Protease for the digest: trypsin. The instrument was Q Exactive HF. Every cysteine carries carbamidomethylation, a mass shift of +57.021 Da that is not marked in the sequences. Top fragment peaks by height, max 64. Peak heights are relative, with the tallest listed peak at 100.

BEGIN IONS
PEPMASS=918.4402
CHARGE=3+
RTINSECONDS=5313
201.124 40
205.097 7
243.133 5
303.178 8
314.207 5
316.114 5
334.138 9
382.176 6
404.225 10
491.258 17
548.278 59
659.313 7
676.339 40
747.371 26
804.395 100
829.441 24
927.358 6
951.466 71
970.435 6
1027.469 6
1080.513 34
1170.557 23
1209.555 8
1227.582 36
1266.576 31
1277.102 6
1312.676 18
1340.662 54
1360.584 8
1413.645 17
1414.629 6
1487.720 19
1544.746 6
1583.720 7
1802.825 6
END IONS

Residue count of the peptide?
25 residues long.

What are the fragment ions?
303.18 (y2 +QR); 404.23 (y3 +T); 491.26 (y4 +S); 548.28 (y5 +G); 676.34 (y6 +Q); 747.37 (y7 +A); 804.40 (y8 +G); 951.47 (y9 +F); 1080.51 (y10 +E); 1209.56 (y11 +E); 1266.58 (y12 +G); 1413.65 (y13 +F); 1583.72 (y15 +GI); 1277.10 (y23²⁺); 201.12 (b2 +SI); 314.21 (b3 +L); 829.44 (b7); 1170.56 (b10 +PED); 1227.58 (b11 +G); 1340.66 (b12 +I); 1487.72 (b13 +F); 1544.75 (b14 +G); 1802.83 (b16 +EE); 659.31 (y6-NH3); 1312.68 (a12); 205.10 (int(FG)); 243.13 (int(LE)); 316.11 (int(GEE)); 334.14 (int(FGE))

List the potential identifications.
SILETERPEDGIFGEEFGAQGSTQR
Certainty: secure
Next best: none

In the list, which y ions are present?
y2, y3, y4, y5, y6, y7, y8, y9, y10, y11, y12, y13, y15 and y23.